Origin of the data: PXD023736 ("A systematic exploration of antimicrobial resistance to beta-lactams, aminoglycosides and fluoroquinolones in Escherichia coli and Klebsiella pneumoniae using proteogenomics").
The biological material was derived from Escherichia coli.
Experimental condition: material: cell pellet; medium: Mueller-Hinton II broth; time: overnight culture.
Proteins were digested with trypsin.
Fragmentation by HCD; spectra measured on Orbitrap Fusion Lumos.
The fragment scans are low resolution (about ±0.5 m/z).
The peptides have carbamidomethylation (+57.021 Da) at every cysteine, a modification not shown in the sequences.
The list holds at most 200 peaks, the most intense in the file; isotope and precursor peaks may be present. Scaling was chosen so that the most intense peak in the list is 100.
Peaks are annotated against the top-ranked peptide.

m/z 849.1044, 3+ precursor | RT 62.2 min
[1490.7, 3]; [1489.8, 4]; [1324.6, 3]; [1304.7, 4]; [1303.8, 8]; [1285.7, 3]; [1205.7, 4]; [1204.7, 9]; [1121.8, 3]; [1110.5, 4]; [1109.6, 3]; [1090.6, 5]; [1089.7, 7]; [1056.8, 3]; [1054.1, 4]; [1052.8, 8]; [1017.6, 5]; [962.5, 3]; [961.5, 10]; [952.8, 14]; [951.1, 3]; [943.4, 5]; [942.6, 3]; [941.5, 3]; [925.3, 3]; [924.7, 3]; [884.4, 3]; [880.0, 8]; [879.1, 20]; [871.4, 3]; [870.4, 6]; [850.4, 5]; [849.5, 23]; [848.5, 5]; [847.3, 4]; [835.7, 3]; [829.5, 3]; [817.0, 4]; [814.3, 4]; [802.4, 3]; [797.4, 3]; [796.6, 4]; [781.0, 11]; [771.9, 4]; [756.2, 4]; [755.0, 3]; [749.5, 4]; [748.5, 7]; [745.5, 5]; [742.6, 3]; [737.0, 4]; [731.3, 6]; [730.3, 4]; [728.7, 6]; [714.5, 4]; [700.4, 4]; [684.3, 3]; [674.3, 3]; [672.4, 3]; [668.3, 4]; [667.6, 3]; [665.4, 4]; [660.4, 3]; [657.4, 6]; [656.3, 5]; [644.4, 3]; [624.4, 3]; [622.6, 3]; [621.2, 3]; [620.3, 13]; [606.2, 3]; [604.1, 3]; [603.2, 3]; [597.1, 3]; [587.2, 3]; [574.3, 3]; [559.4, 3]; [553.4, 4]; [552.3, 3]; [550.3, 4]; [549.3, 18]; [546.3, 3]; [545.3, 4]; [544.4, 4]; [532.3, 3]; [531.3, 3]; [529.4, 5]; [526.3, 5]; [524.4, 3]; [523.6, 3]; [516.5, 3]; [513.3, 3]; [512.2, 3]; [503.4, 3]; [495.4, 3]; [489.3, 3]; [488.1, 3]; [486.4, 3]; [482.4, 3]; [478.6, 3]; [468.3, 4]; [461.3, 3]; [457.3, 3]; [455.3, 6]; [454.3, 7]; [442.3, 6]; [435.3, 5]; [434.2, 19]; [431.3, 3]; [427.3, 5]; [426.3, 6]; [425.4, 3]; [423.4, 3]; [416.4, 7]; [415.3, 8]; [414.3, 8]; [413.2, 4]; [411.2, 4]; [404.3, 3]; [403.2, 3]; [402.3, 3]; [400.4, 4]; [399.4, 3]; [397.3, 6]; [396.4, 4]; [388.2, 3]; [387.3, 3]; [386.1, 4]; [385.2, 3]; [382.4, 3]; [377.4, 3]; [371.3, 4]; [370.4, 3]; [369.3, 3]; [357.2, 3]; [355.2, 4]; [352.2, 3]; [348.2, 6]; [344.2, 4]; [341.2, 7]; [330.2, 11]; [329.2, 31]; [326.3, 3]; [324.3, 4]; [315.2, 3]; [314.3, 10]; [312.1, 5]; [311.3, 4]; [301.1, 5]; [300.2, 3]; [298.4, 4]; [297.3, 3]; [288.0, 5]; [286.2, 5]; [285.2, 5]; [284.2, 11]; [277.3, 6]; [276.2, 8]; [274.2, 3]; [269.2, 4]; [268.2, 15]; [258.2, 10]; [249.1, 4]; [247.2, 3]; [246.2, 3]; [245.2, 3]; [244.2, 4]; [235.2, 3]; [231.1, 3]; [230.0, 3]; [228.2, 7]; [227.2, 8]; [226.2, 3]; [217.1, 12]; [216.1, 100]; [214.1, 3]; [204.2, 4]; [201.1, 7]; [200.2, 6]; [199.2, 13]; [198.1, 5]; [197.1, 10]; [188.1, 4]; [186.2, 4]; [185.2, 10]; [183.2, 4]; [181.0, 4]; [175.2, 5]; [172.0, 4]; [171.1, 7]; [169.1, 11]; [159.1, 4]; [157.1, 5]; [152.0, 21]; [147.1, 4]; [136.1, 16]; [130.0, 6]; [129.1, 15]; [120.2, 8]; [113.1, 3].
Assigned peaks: 147.1 [y1+] | 276.2 [y2+] | 434.2 [y4+] | 549.3 [y5+] | 620.3 [y6+] | 961.5 [y9+] | 1089.7 [y10+] | 1204.7 [y11+] | 1489.8 [y13+] | 781.0 [y14++] | 879.1 [y16++] | 952.8 [y17++] | 1052.8 [y19++] | 216.1 [b2+] | 329.2 [b3+] | 442.3 [b4+] | 513.3 [b5+] | 129.1 [y1-H2O+] | 258.2 [y2-H2O+] | 188.1 [a2+] | 301.1 [a3+] | 414.3 [a4+] | 120.2 [F immonium] | 159.1 [W immonium] | 435.3 [y4+ isotope] | 550.3 [y5+ isotope] | 621.2 [y6+ isotope] | 962.5 [y9+ isotope] | 1090.6 [y10+ isotope] | 1205.7 [y11+ isotope] | 1490.7 [y13+ isotope]
Candidate peptides: {"TNILAEFPVAWVDKNVQAN(deam)GTEK": 0.98}
Mods: deamidation on N19
Molecular formula: C114H177N29O37
Calculated mass: 2544.2860 Da
Mass error: +2.1 ppm
Explained intensity: 32%
Backbone bonds with an ion: 16 of 22
Protein's organism: Escherichia coli
Precursor neutral mass: 2544.291 Da